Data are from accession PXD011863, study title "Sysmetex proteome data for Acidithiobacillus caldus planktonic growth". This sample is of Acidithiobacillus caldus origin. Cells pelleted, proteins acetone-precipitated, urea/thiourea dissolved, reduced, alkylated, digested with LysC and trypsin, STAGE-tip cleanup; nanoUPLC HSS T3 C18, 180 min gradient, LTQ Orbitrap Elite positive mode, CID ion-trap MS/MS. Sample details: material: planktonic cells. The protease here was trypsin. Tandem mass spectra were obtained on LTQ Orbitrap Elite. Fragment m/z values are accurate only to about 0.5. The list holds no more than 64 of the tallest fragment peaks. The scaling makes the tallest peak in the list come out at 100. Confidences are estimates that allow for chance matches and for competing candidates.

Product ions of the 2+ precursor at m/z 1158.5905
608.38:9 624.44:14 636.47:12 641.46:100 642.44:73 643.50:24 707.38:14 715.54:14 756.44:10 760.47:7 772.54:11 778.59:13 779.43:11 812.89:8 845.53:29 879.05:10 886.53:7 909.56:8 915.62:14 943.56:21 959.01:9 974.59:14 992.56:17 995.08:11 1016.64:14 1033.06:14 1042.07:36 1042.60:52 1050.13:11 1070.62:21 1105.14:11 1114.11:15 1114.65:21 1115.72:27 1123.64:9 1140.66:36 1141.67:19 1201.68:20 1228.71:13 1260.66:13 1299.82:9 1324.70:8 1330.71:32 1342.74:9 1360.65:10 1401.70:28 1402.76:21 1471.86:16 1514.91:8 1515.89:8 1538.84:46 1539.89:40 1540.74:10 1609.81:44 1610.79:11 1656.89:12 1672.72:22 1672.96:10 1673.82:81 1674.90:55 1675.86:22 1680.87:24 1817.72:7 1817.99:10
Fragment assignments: {"y9": 845.53, "y10": 974.59, "y12": 1201.68, "y13": 1330.71, "y14": 1401.70, "y15": 1538.84, "y16": 1609.81, "y17": 1680.87, "y18": 1817.99, "y18(2+)": 909.56, "y19(2+)": 959.01, "b6": 636.47, "b7": 707.38, "b8": 778.59, "b9": 915.62, "b11": 1115.72, "b12": 1228.71, "b13": 1342.74, "b14": 1471.86, "b19(2+)": 992.56, "b20(2+)": 1042.07, "b22(2+)": 1114.11, "y8-H2O": 756.44, "b8-H2O": 760.47, "b13-H2O": 1324.70, "a6": 608.38, "a15": 1514.91, "y11-H2O or b21(2+)": 1070.62, "y14 13C": 1402.76, "y15 13C": 1539.89, "y16 13C": 1610.79}
Best match: ISQAVHAAHAEINEAGREVVGSA (prob. 0.99)
Formula: C97H158N32O34 | Precursor error: +2.0 ppm | Share of listed intensity explained: 44% | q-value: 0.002 | From protein: Ovalbumin (SERPINB14, P01012) | Position in protein: 324-346 | Organism: Gallus gallus | Termini: one end was not made by the enzyme | Residues the ladder does not order: I1-A4, A15-V19, G21-S22